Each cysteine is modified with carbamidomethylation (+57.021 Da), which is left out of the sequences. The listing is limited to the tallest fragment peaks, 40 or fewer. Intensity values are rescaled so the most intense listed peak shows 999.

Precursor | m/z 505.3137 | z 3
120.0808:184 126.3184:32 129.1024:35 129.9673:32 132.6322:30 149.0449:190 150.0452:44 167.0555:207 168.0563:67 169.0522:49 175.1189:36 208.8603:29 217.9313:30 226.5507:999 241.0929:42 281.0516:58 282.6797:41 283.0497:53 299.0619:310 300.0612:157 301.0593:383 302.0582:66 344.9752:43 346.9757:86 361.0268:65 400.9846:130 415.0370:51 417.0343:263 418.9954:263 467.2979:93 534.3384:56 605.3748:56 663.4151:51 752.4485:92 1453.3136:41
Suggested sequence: KPAAVPVVFAFVLR
Confidence: very likely
Formula: C75H120N18O15
Bond coverage: 7 of 13
Residues the ladder does not order: K1-V5, F11-L13
Peak assignments:
120.0808,immonium F
467.2979,b5
752.4485,y6
534.3384,y4
605.3748,y5
663.4151,b7
282.6797,b6++
175.1189,y1

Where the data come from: The biological material was derived from Fomitopsis pinicola. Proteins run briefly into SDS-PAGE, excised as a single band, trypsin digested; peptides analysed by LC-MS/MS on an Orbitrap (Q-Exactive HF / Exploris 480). Protease for the digest: trypsin. For these measurements the instrument was Orbitrap Exploris 480.